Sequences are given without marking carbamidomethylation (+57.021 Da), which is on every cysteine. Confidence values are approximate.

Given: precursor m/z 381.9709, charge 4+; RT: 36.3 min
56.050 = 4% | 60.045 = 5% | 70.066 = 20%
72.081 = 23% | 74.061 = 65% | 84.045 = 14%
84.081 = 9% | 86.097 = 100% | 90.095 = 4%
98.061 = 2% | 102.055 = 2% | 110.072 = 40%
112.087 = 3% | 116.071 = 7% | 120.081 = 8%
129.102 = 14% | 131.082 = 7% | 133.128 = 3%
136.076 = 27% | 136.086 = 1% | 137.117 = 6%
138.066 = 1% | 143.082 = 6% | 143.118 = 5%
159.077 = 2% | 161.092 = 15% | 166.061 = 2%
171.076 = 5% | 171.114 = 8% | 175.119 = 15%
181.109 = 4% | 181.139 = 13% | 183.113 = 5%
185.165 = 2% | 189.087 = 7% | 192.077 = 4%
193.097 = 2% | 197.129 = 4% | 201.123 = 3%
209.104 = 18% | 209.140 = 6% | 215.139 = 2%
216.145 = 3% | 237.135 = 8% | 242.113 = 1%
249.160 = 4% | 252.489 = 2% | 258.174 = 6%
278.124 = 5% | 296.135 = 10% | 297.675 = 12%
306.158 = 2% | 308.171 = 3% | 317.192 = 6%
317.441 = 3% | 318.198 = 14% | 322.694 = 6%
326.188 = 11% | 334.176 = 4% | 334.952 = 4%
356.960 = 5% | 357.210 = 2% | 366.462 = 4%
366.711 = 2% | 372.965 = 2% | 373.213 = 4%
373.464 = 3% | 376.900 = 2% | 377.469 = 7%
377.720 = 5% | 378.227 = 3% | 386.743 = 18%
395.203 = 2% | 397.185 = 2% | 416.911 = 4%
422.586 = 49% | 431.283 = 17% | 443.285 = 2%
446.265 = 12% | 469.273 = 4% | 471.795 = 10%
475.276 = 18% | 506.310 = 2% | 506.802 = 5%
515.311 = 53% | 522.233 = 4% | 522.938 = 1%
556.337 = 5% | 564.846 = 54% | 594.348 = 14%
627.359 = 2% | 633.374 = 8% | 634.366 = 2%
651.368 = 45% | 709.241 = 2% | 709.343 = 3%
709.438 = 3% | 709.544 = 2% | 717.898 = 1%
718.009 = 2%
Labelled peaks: 175.12 y1, 258.17 y4²⁺, 322.69 y5²⁺, 386.74 y6²⁺, 443.29 y7²⁺, 471.80 y8²⁺, 515.31 y9²⁺, 564.85 y10²⁺, 376.90 y10³⁺, 633.37 y11²⁺, 422.59 y11³⁺, 317.19 y11⁴⁺, 446.27 y12³⁺, 334.95 y12⁴⁺, 475.28 y13³⁺, 189.09 b2, 397.19 b4, 627.36 y5-NH3, 378.23 y6-NH3²⁺, 506.31 y9-H2O²⁺, 506.80 y9-NH3²⁺, 556.34 y10-NH3²⁺, 171.08 b2-H2O, 242.11 b3-H2O, 74.06 a1, 161.09 a2, 377.47 prec-H2O⁴⁺, 131.08 internal SA-CO, 143.12 internal GI-CO, 159.08 internal SA, 171.11 internal GI, 181.11 internal AH-CO, 209.10 internal AH, 209.14 internal HV-CO, 237.14 internal HV, 278.12 internal SAH-H2O, 296.14 internal SAH, 308.17 internal AHV, 357.21 internal VSGI, 395.20 internal SAHV, 60.05 S immonium, 72.08 V immonium, 84.05 E-H2O immonium, 84.08 K-NH3 immonium, 86.10 L/I immonium, 102.06 E immonium, 110.07 H immonium, 112.09 R-NH3 immonium, 317.44 y11⁴⁺ 13C, 377.72 prec-H2O⁴⁺ 13C
Best candidate: TSAHVSGIKELARR, almost certain
Mods: none; Formula: C64H113N23O20; Calculated monoisotopic mass: 1523.8532 Da; Error: +0.8 ppm; Source protein: Cohesin subunit SA-1 (STAG1, Q8WVM7); Residues: 945-958; Taxon: Homo sapiens; Observed mass: 1523.854 Da; Order not shown by the fragments: L11-R13

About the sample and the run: Organism(s): Homo sapiens. Conditions of this sample: strain: U2OS; material: cells; method: SILAC labelling, Q Exactive. The peptides result from digestion with trypsin. Precursors were fragmented using HCD.